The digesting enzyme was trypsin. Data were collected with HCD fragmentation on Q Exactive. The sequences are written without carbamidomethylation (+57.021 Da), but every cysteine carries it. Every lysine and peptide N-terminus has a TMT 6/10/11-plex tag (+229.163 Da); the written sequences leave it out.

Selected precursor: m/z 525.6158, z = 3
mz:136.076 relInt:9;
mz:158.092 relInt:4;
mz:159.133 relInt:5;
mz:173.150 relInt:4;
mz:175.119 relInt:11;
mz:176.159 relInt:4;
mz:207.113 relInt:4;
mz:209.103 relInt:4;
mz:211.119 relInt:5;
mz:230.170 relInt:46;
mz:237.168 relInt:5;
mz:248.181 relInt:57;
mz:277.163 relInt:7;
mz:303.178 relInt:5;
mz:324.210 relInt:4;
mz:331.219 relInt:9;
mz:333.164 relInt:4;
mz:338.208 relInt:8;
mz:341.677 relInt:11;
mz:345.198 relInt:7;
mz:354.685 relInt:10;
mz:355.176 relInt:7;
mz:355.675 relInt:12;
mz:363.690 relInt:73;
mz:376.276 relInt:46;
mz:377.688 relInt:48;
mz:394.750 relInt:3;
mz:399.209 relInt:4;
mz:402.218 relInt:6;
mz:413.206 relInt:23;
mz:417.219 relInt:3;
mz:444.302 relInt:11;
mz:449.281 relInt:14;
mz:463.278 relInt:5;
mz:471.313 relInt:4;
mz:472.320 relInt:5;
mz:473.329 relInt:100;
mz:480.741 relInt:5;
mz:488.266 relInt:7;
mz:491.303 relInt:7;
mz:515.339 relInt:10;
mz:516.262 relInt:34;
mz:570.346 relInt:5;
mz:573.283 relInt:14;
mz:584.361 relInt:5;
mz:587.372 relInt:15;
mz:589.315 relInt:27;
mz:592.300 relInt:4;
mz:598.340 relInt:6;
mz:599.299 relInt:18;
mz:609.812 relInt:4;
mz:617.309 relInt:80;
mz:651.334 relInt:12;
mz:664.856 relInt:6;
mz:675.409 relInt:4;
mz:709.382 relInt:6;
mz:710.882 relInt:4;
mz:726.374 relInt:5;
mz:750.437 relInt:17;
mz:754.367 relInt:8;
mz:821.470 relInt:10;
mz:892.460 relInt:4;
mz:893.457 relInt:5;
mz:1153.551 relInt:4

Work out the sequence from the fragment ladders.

For the precursor at m/z 525.6158 in charge state 3+, the neutral mass is 1573.826 Da.

From a start of water plus a proton (19.018), the y ions read from the C-terminal end:
y1 376.276: +357.258 = K(+229.16)
y2 473.329: +97.053 = P
y3 587.372: +114.043 = N
y4 750.437: +163.065 = Y
y5 821.470: +71.033 = A
Delta (MH+ - last y): 753.36 = a gap that this step does not resolve

b series, N-terminal residue first, counted from a proton (1.007):
b1 345.198: +344.191 = D with the terminal +229.16
b2 402.218: +57.020 = G
b3 516.262: +114.044 = N
b4 617.309: +101.047 = T
b5 754.367: +137.058 = H

Peptide: DGNTHAYNPK | calculated mass: 1573.825 Da.

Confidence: secure, 99%
Interpreted peaks:
376.276 y1
473.329 y2
237.168 y2++
587.372 y3
750.437 y4
821.470 y5
345.198 b1
402.218 b2
516.262 b3
617.309 b4
754.367 b5
377.688 b5++
413.206 b6++
570.346 y3-NH3
599.299 b4-H2O
488.266 a3
589.315 a4
726.374 a5
209.103 internal-HA
136.076 immonium Y
230.170 intact tag